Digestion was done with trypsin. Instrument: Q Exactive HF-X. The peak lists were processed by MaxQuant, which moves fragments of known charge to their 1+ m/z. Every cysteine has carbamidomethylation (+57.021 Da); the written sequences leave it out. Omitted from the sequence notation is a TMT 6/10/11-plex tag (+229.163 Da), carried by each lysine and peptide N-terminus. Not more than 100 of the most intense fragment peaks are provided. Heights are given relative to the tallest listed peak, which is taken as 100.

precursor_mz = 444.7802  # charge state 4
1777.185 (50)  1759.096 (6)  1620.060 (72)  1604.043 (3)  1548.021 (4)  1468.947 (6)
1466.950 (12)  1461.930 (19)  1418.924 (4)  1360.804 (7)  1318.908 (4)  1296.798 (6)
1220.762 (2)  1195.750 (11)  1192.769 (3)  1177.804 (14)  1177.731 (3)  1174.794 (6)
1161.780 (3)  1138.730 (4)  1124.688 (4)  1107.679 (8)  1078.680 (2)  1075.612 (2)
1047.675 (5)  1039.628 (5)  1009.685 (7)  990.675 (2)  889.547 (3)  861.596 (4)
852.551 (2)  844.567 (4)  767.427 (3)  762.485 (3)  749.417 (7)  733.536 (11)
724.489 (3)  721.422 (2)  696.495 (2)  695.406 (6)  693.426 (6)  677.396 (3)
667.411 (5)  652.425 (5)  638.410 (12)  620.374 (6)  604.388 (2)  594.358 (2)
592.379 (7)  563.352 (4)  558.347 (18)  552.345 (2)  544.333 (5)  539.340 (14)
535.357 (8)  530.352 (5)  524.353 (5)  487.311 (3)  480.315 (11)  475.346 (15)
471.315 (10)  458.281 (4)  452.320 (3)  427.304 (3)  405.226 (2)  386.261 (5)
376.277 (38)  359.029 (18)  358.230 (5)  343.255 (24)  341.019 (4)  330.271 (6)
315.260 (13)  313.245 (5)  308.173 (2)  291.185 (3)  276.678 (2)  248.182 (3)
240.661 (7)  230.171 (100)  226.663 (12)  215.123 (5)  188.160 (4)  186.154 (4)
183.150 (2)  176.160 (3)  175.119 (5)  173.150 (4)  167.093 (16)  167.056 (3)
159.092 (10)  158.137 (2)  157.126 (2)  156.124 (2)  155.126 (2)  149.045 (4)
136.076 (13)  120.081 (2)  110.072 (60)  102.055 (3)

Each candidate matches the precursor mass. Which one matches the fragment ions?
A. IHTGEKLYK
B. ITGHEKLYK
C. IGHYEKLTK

A - IHTGEKLYK.

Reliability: 90%
Competing matches: LHTGEKLYK, 5%
Marked peaks for the leading candidate: [(102.055, "immonium E"), (110.072, "immonium H"), (136.076, "immonium Y"), (230.171, "intact tag"), (240.661, "b2 2+"), (291.185, "b3 2+"), (315.260, "a1"), (343.255, "b1"), (376.277, "y1"), (452.320, "a2"), (480.315, "b2"), (539.340, "y2"), (544.333, "internal-GEK"), (563.352, "b3-H2O"), (620.374, "b4-H2O"), (652.425, "y3"), (749.417, "b5-H2O"), (767.427, "b5"), (1009.685, "y4"), (1124.688, "b6"), (1138.730, "y5"), (1177.731, "y6-H2O"), (1195.750, "y6"), (1296.798, "y7")]